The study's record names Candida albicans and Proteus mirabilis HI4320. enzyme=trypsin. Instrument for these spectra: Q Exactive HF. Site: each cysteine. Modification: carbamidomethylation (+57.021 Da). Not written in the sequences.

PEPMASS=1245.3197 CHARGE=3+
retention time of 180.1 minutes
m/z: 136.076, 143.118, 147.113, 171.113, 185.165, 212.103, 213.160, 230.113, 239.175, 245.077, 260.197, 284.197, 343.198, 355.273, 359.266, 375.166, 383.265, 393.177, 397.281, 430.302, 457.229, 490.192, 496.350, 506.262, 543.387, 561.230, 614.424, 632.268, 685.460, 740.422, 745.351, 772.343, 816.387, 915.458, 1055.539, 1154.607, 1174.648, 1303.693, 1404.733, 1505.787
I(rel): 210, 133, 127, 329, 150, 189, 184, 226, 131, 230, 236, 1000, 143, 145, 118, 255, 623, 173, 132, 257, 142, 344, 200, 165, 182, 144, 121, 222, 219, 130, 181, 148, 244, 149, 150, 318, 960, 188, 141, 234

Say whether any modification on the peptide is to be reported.
No.

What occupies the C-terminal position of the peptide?
K, lysine.

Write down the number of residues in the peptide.
34 residues long.

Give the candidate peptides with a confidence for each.
* AVIVLDESNNVIYTQLVDEITTEPNYDAALAVLK	99%

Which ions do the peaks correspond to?
147.113 (y1), 260.197 (y2), 359.266 (y3), 430.302 (y4), 543.387 (y5), 614.424 (y6), 685.460 (y7), 1174.648 (y11), 1303.693 (y12), 1404.733 (y13), 1505.787 (y14), 171.113 (b2), 284.197 (b3), 383.265 (b4), 496.350 (b5), 740.422 (b7), 1055.539 (b10), 1154.607 (b11), 143.118 (a2), 355.273 (a4), 185.165 (int. VI-CO), 212.103 (int. PN), 213.160 (int. VI), 230.113 (int. TQ), 245.077 (int. DE), 343.198 (int. TQL), 375.166 (int. PNY), 393.177 (int. YTQ), 397.281 (int. LAVL), 457.229 (int. VLDE), 490.192 (int. PNYD), 506.262 (int. IYTQ), 561.230 (int. PNYDA), 632.268 (int. PNYDAA), 136.076 (immonium Y)

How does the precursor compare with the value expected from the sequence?
Calculated m/z 1245.3189 implies an error of +0.6 ppm.

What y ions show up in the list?
y1, y2, y3, y4, y5, y6, y7, y11, y12, y13 and y14.

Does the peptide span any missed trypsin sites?
No missed sites.

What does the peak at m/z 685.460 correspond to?
The peak at m/z 685.460 is assigned to y7, which represents the last 7 residues (AALAVLK), charge 1+.